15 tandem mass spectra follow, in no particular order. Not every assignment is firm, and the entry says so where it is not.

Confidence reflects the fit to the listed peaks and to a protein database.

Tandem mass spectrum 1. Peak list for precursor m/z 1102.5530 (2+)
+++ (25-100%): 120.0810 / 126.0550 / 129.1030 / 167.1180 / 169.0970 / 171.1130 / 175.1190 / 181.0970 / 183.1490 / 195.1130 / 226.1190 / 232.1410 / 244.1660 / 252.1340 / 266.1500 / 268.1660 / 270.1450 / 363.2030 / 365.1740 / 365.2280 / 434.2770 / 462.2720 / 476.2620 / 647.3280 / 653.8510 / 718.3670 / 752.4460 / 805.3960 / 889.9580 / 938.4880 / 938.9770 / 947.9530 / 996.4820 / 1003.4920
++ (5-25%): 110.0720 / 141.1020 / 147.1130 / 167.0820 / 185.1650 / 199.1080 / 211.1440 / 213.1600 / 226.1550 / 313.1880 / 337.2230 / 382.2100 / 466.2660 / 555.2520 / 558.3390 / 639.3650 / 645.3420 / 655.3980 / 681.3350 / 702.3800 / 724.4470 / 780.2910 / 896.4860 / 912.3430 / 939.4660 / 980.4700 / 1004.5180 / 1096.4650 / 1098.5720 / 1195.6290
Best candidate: LVPPPAVTSFVALDQGNSS[Phospho]PK
Probability correct: 0.85
Error: -0.5 ppm
Explained intensity: 20%
Peak labels: 120.0810 = immonium F; 129.1030 = y1-H2O; 147.1130 = y1; 185.1650 = a2; 213.1600 = b2; 226.1550 = y2-H2O; 244.1660 = y2; 313.1880 = y3-H3PO4; 780.2910 = y7-NH3; 912.3430 = y8; 947.9530 = y18²⁺; 996.4820 = y19²⁺; 1096.4650 = y10

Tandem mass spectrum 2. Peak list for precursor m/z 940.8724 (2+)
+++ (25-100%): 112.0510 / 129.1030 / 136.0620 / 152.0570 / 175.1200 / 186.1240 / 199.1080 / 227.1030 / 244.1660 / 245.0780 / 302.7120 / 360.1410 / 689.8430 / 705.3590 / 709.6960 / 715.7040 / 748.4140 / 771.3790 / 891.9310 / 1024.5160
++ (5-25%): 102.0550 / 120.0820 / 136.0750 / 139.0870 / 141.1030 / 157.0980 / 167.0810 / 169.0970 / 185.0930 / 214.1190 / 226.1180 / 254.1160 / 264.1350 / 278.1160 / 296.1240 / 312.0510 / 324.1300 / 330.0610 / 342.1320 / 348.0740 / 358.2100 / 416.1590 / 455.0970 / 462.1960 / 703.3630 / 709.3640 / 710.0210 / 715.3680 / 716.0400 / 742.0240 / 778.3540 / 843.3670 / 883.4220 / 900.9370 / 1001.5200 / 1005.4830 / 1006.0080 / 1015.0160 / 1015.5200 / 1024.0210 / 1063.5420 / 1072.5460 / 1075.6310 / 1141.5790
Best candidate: TSNGYDS[Phospho]ANGEPSYNPK
Probability correct: 0.45
Competing matches: TSNGY[Phospho]DSANGEPSYNPK - 0.20; T[Phospho]SNGYDSANGEPSYNPK - 0.15; TS[Phospho]NGYDSANGEPSYNPK - 0.10
Peak labels for the leading candidate: 102.0550 = immonium E; 129.1030 = y1-H2O; 136.0750 = immonium Y; 244.1660 = y2; 358.2100 = y3; 705.3590 = y6; 1005.4830 = y9

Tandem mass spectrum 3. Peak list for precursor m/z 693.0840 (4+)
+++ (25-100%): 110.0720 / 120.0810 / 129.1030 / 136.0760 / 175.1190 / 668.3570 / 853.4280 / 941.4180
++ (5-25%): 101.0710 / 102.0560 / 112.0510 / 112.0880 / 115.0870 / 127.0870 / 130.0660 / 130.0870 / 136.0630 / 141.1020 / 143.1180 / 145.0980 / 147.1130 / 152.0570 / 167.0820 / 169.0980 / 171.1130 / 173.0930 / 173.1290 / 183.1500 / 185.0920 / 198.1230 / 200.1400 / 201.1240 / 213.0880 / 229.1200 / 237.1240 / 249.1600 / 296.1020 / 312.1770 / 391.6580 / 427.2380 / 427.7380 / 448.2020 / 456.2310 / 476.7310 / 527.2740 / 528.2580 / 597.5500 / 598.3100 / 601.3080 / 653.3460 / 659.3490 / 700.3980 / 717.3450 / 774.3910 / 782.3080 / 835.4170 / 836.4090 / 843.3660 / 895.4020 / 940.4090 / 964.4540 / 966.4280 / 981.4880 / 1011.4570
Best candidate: NKSS[Phospho]VVSISTYLDDAKQPGTAAGSHR
Probability correct: 0.20
Competing matches: NKSSVVS[Phospho]ISTYLDDAKQPGTAAGSHR - 0.20; NKS[Phospho]SVVSISTYLDDAKQPGTAAGSHR - 0.20; NKSSVVSISTY[Phospho]LDDAKQPGTAAGSHR - 0.15
Peak labels for the leading candidate: 101.0710 = immonium Q; 110.0720 = immonium H; 112.0880 = immonium R-NH3; 136.0760 = immonium Y; 175.1190 = y1; 312.1770 = y2; 456.2310 = y4; 527.2740 = y5; 598.3100 = y6; 835.4170 = y9-H2O; 836.4090 = y9-NH3; 853.4280 = y9; 964.4540 = b9-H2O; 981.4880 = y10

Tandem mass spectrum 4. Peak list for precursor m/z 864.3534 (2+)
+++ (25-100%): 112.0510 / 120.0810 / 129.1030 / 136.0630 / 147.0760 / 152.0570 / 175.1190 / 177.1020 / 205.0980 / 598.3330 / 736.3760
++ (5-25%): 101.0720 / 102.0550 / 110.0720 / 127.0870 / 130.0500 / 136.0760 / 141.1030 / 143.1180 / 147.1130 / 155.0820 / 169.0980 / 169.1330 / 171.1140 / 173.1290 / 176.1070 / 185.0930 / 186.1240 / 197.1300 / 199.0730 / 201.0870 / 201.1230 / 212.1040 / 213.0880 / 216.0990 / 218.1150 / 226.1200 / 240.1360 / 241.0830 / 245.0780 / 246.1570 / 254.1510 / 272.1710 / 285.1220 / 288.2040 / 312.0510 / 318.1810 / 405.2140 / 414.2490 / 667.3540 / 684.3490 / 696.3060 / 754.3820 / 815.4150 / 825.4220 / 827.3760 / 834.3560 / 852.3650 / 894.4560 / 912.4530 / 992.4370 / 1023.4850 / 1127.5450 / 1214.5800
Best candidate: GFLSSQSASS[Phospho]PSGS[Phospho]LR
Probability correct: 0.45
Competing matches: GFLSSQSAS[Phospho]SPSGS[Phospho]LR - 0.25; GFLSSQS[Phospho]ASSPSGS[Phospho]LR - 0.10; GFLSSQSASS[Phospho]PS[Phospho]GSLR - 0.05
Peak labels for the leading candidate: 101.0720 = immonium Q; 120.0810 = immonium F; 175.1190 = y1; 177.1020 = a2; 205.0980 = b2; 288.2040 = y2; 318.1810 = b3; 405.2140 = b4; 414.2490 = y4-H3PO4; 598.3330 = y6-H3PO4; 696.3060 = y6; 852.3650 = y8-H3PO4

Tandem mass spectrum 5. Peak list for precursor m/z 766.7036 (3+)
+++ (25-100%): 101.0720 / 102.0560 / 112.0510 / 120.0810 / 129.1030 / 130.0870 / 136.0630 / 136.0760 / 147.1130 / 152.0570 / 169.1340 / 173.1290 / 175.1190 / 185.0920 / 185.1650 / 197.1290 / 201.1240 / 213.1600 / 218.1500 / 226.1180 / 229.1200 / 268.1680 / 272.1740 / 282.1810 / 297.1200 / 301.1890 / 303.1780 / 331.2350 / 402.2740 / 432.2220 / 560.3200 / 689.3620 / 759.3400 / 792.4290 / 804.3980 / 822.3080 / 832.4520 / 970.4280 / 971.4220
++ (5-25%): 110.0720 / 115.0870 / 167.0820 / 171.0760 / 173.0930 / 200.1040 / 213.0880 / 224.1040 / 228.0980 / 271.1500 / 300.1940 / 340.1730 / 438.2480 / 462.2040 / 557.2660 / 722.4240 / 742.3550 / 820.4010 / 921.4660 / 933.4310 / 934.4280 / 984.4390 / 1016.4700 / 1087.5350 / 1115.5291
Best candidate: VLSITTS[Phospho]PGAGANQEDQFALAK
Probability correct: 0.60
Competing matches: VLSITT[Phospho]SPGAGANQEDQFALAK - 0.15; VLSIT[Phospho]TSPGAGANQEDQFALAK - 0.10
Peak labels for the leading candidate: 101.0720 = immonium Q; 102.0560 = immonium E; 120.0810 = immonium F; 129.1030 = y1-H2O; 130.0870 = y1-NH3; 147.1130 = y1; 185.1650 = a2; 200.1040 = AGA internal; 201.1240 = y2-NH3; 213.1600 = b2; 218.1500 = y2; 226.1180 = PGA internal; 282.1810 = b3-H2O; 300.1940 = b3; 331.2350 = y3; 402.2740 = y4; 792.4290 = y7; 921.4660 = y8; 934.4280 = y18-H2O²⁺

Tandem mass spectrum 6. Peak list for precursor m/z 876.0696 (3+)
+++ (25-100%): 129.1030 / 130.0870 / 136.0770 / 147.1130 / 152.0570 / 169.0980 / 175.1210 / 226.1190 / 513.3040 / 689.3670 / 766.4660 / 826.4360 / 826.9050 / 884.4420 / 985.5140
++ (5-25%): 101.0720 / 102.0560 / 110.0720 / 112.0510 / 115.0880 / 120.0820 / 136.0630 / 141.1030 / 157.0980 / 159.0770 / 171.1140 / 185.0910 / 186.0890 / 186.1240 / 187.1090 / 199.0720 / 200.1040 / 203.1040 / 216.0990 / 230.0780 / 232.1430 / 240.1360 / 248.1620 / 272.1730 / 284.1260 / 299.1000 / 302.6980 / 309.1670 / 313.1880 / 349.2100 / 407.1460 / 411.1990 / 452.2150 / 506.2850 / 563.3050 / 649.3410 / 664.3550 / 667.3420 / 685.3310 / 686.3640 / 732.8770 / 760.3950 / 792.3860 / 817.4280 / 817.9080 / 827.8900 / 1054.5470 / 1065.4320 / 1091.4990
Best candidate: TTNDSVLTDTGDDLS[Phospho]GSTPRPPATK
Probability correct: 0.40
Competing matches: TTNDS[Phospho]VLTDTGDDLSGSTPRPPATK - 0.20; TTNDSVLTDTGDDLSGST[Phospho]PRPPATK - 0.15; TTNDSVLT[Phospho]DTGDDLSGSTPRPPATK - 0.05
Peak labels for the leading candidate: 129.1030 = y1-H2O; 130.0870 = y1-NH3; 147.1130 = y1; 185.0910 = b2-H2O; 203.1040 = b2; 248.1620 = y2; 506.2850 = y10²⁺; 513.3040 = y5; 766.4660 = y7

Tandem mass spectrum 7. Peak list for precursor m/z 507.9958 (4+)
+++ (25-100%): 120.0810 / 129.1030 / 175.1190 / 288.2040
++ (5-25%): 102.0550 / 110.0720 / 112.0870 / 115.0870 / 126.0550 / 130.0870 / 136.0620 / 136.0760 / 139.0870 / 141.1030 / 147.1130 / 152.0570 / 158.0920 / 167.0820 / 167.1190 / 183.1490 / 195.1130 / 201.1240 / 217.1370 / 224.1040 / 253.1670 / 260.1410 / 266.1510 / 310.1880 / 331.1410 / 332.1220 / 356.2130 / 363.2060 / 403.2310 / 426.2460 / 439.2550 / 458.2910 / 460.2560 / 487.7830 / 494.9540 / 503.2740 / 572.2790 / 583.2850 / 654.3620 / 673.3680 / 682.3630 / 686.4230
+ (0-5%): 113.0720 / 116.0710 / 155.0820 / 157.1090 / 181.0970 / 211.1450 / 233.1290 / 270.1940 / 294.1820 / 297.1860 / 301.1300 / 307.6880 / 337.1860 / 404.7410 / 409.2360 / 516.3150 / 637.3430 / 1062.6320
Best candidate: LRPSRPTS[Phospho]PPNSSPNGER
Probability correct: 0.80
Peak labels: 102.0550 = immonium E; 112.0870 = immonium R-NH3; 157.1090 = y1-H2O; 158.0920 = y1-NH3; 175.1190 = y1; 181.0970 = y3²⁺; 253.1670 = b2-NH3; 270.1940 = b2; 404.7410 = b7²⁺; 439.2550 = b8-H3PO4²⁺; 487.7830 = b9-H3PO4²⁺; 572.2790 = y5

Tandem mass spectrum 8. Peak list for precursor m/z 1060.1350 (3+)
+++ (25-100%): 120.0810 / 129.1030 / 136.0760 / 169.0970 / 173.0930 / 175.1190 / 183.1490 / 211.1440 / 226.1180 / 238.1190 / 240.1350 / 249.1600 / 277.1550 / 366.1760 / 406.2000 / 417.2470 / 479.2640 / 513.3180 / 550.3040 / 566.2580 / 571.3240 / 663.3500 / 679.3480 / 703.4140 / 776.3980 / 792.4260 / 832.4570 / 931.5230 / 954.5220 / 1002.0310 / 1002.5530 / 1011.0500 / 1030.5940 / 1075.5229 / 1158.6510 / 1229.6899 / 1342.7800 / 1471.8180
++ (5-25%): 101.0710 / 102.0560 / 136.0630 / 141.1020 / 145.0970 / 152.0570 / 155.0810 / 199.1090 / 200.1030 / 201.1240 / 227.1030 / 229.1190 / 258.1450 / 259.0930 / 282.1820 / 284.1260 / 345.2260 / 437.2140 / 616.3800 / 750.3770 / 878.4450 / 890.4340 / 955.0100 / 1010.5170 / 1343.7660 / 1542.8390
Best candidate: EYTRPS[Phospho]TANSDAASVSGSEIGGANPFDLER
Probability correct: 0.20
Competing matches: EYT[Phospho]RPSTANSDAASVSGSEIGGANPFDLER - 0.10; EYTRPST[Phospho]ANSDAASVSGSEIGGANPFDLER - 0.10; EYTRPSTANS[Phospho]DAASVSGSEIGGANPFDLER - 0.10
Peak labels for the leading candidate: 102.0560 = a1; 120.0810 = immonium F; 136.0760 = immonium Y; 175.1190 = y1; 417.2470 = y3; 437.2140 = y7-NH3²⁺; 679.3480 = y5; 776.3980 = y6; 890.4340 = y7; 1075.5229 = y10

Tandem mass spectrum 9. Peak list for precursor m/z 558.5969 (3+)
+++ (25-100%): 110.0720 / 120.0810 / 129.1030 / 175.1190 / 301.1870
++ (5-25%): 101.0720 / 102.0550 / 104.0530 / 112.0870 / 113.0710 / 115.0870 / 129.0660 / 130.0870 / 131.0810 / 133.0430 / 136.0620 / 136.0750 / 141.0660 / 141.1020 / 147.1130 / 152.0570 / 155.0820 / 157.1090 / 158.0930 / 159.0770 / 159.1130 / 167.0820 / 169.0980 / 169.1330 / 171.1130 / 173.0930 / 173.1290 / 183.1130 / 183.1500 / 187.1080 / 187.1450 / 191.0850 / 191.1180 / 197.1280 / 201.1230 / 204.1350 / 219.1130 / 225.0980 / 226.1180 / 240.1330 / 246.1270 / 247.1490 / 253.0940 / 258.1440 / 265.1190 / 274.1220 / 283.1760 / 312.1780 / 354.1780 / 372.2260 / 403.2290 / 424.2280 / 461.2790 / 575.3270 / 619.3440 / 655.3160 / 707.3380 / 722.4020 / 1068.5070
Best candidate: RTPS[Phospho]PADFFNSAKR
Probability correct: 0.65
Competing matches: RT[Phospho]PSPADFFNSAKR - 0.25
Peak labels for the leading candidate: 112.0870 = immonium R-NH3; 120.0810 = immonium F; 157.1090 = y1-H2O; 158.0930 = y1-NH3; 175.1190 = y1; 253.0940 = b4-NH3²⁺; 354.1780 = b7-H3PO4²⁺; 424.2280 = b4-H3PO4; 461.2790 = y4; 575.3270 = y5; 707.3380 = b7-H3PO4; 722.4020 = y6

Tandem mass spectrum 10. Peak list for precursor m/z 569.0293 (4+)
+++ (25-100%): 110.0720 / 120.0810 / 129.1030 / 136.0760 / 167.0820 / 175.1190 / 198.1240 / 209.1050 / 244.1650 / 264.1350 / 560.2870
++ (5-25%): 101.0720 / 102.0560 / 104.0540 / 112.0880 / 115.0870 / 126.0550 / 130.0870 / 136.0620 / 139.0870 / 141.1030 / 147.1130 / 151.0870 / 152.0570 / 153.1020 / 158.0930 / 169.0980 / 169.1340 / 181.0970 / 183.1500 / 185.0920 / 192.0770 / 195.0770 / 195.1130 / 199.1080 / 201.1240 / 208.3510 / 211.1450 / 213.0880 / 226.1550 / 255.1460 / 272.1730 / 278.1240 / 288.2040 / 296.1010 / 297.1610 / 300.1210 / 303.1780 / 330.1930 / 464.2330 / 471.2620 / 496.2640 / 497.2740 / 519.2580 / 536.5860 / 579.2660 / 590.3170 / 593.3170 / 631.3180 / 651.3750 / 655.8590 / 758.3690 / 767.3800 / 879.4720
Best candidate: RLS[Phospho]AASTIVPDSLDSSPPSHR
Probability correct: 0.60
Competing matches: RLSAAS[Phospho]TIVPDSLDSSPPSHR - 0.15; RLSAAST[Phospho]IVPDSLDSSPPSHR - 0.10
Peak labels for the leading candidate: 110.0720 = immonium H; 112.0880 = immonium R-NH3; 158.0930 = y1-NH3; 175.1190 = y1; 297.1610 = y5²⁺; 300.1210 = PDS internal; 496.2640 = y4; 579.2660 = b5; 593.3170 = y5; 758.3690 = p³⁺; 767.3800 = y7

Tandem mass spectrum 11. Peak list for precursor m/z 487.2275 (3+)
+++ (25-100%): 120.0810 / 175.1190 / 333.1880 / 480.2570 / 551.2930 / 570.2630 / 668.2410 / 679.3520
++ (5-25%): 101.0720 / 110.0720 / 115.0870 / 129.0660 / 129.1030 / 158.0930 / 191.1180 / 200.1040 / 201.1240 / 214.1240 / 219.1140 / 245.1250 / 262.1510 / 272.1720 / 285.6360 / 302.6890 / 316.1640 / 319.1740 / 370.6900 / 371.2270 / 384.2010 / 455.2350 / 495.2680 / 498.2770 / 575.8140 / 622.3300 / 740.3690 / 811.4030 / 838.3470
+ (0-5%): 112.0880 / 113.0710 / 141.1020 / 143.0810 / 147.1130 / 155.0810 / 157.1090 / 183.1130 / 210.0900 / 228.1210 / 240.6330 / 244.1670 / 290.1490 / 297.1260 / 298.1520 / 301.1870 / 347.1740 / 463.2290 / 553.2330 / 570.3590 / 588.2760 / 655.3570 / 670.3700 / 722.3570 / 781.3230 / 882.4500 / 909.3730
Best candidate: RTGS[Phospho]ADIGAAFASR
Probability correct: 0.60
Competing matches: RT[Phospho]GSADIGAAFASR - 0.40
Peak labels for the leading candidate: 101.0720 = GA-CO internal; 112.0880 = immonium R-NH3; 115.0870 = AA-CO internal; 120.0810 = immonium F; 129.0660 = GA internal; 143.0810 = AA internal; 157.1090 = y1-H2O; 158.0930 = b3²⁺; 175.1190 = y1; 191.1180 = AF-CO internal; 200.1040 = GAA internal; 219.1140 = AF internal; 228.1210 = b5-H3PO4²⁺; 240.6330 = y4²⁺; 245.1250 = y2-NH3; 262.1510 = y2; 285.6360 = b6-H3PO4²⁺; 290.1490 = AAF internal; 298.1520 = b3-NH3; 316.1640 = y3-NH3; 333.1880 = y3; 347.1740 = GAAF internal; 370.6900 = b8-H3PO4²⁺; 384.2010 = b4-H3PO4; 455.2350 = b5-H3PO4; 463.2290 = y4-NH3; 480.2570 = y4; 551.2930 = y5; 570.2630 = b6-H3PO4; 622.3300 = y6; 668.2410 = b6; 679.3520 = y7; 740.3690 = b8-H3PO4; 781.3230 = b7; 811.4030 = b9-H3PO4; 838.3470 = b8; 882.4500 = b10-H3PO4

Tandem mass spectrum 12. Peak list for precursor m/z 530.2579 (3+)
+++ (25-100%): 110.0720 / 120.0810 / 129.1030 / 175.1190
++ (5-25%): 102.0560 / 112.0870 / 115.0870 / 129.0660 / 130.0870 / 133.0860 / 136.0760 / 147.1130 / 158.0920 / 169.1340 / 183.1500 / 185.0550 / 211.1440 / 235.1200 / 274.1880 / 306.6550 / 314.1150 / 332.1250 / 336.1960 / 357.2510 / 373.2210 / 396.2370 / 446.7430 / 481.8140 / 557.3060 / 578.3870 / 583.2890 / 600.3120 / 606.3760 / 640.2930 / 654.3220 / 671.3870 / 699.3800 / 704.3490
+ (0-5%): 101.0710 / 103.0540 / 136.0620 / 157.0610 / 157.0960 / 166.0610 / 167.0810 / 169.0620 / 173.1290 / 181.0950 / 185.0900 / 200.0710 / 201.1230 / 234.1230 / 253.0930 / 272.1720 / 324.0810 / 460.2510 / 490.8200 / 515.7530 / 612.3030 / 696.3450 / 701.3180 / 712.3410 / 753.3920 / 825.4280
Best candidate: SSS[Phospho]PVHMLIPSPTR
Probability correct: 0.45
Competing matches: SS[Phospho]SPVHMLIPSPTR - 0.35; S[Phospho]SSPVHMLIPSPTR - 0.10
Peak labels for the leading candidate: 110.0720 = immonium H; 112.0870 = immonium R-NH3; 157.0610 = b2-H2O; 158.0920 = y1-NH3; 175.1190 = y1; 373.2210 = y3; 460.2510 = y4; 557.3060 = y5

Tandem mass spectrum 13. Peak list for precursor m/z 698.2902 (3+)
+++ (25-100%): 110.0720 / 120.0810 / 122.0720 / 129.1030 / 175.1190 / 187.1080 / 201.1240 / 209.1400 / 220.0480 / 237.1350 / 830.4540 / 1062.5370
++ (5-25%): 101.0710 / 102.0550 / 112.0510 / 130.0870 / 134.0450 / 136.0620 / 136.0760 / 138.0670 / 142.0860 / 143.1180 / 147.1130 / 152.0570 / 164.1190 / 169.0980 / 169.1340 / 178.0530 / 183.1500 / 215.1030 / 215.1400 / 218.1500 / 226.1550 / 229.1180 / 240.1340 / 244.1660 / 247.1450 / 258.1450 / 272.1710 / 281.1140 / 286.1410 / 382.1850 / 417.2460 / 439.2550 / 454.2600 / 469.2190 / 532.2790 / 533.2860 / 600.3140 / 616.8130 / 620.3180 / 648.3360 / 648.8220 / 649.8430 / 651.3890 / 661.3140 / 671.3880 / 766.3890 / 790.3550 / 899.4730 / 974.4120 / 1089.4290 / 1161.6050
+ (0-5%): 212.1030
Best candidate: KYDIEEKDS[Phospho]DEEDLER
Probability correct: 0.80
Competing matches: KY[Phospho]DIEEKDSDEEDLER - 0.10
Peak labels for the leading candidate: 102.0550 = immonium E; 136.0760 = immonium Y; 175.1190 = y1; 417.2460 = y3; 532.2790 = y4; 661.3140 = y5; 790.3550 = y6; 974.4120 = y8-H3PO4; 1089.4290 = y9-H3PO4

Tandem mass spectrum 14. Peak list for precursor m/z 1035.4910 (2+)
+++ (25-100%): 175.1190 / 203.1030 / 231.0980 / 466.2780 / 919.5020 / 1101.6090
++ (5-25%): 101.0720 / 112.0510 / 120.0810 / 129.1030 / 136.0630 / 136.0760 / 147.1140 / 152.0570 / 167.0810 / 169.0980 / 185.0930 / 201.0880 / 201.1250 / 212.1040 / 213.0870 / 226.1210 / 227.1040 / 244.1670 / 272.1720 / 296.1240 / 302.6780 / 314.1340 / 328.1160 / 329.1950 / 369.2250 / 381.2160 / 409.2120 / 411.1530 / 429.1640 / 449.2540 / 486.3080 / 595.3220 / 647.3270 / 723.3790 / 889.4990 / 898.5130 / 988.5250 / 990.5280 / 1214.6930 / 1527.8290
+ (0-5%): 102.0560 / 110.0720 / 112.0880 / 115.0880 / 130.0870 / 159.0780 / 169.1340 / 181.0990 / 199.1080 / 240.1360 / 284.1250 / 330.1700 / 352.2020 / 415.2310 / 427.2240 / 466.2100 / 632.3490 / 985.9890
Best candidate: TEVDPDTIIS[Phospho]PVQEPPPR
Probability correct: 0.99
Error: -2.1 ppm
Explained intensity: 62%
Peak labels: 101.0720 = immonium Q; 102.0560 = immonium E; 112.0880 = immonium R-NH3; 175.1190 = y1; 199.1080 = EP-CO internal; 203.1030 = a2; 213.0870 = b2-H2O; 227.1040 = EP internal; 231.0980 = b2; 272.1720 = y2; 296.1240 = PDT-H2O internal; 314.1340 = PDT internal; 328.1160 = DPD internal; 330.1700 = b3; 352.2020 = y3-NH3; 369.2250 = y3; 429.1640 = DPDT internal; 449.2540 = y4-NH3; 466.2780 = y4; 595.3220 = y5; 723.3790 = y6; 919.5020 = y8; 988.5250 = y9-H3PO4; 1101.6090 = y10-H3PO4; 1214.6930 = y11-H3PO4; 1527.8290 = y14-H3PO4

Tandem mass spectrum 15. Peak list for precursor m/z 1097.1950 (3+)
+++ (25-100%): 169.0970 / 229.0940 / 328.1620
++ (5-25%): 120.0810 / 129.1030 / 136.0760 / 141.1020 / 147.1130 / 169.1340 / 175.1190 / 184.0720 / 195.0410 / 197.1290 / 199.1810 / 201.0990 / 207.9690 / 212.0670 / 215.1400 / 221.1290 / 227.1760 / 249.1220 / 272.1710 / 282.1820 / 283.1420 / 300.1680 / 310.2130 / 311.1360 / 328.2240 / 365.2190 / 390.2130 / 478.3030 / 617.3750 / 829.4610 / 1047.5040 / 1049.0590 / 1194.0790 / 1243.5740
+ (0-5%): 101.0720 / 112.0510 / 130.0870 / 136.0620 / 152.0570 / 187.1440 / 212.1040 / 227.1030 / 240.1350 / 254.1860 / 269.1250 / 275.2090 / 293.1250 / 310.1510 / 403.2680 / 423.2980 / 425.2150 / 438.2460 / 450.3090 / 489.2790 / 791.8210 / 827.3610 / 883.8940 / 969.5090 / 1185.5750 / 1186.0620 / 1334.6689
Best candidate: NNVPVPAIPANFQQSSAASSNQAS[Phospho]PDKVSQR
Probability correct: 0.85
Error: +3.3 ppm
Explained intensity: 65%
Peak labels: 101.0720 = immonium Q; 120.0810 = immonium F; 141.1020 = PA-CO internal; 169.0970 = PA internal; 169.1340 = VP-CO internal; 175.1190 = y1; 197.1290 = VP internal; 201.0990 = a2; 212.0670 = b2-NH3; 229.0940 = b2; 282.1820 = PAI internal; 283.1420 = PAN internal; 300.1680 = a3; 310.1510 = b3-H2O; 311.1360 = b3-NH3; 328.1620 = b3; 365.2190 = PVPA internal; 390.2130 = y3; 425.2150 = b4; 478.3030 = PVPAI internal; 489.2790 = y4; 617.3750 = y5; 829.4610 = y7; 969.5090 = y9-H3PO4; 1194.0790 = y23-H3PO4²⁺; 1334.6689 = y26-H3PO4²⁺

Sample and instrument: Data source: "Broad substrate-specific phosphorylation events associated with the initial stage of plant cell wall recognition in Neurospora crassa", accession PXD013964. The sample was sourced from Neurospora crassa. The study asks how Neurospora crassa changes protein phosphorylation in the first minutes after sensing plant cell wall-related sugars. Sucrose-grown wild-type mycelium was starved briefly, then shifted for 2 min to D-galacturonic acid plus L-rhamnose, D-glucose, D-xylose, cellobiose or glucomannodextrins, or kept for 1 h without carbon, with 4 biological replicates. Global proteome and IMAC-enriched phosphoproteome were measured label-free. Proteolysis was carried out with trypsin. What were the spectra measured on? Q Exactive.